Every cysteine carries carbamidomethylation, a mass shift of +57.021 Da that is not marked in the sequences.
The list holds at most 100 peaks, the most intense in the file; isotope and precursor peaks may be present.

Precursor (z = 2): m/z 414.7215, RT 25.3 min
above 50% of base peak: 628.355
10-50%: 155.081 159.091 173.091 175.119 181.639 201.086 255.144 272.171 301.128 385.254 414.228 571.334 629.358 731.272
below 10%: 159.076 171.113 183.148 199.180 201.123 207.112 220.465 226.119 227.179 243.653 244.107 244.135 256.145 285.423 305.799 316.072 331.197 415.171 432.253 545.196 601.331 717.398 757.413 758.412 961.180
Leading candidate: AEGWIPR
Probability correct: 0.99
Modified residues: none
Chemical formula: C38H57N11O10
Monoisotopic mass: 827.4290 Da
Precursor error: -0.7 ppm
Matched intensity: 60%
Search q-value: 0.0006
Protein match: V-type proton ATPase subunit a, vacuolar isoform (VPH1, P32563)
Position in protein: 337-343
Organism: Saccharomyces cerevisiae
Precursor neutral mass: 827.428 Da
Cleavage: one end was not made by the enzyme
Peak assignments: {"159.091": "imm W", "173.091": "a2", "175.119": "y1", "201.086": "b2", "244.107": "internal GW", "255.144": "y2-NH3", "256.145": "y2-NH3 iso1", "272.171": "y2", "385.254": "y3", "571.334": "y4", "628.355": "y5", "629.358": "y5 iso1"}

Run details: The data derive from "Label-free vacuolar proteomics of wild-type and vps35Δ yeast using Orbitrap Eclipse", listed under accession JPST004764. In terms of species, the sample is from Saccharomyces cerevisiae. Conditions of this sample: strain: BY4741; material: isolated vacuoles; genotype: wild type; time: stationary phase. The digestion used trypsin. Mass spectrometer Orbitrap Eclipse, fragmentation HCD.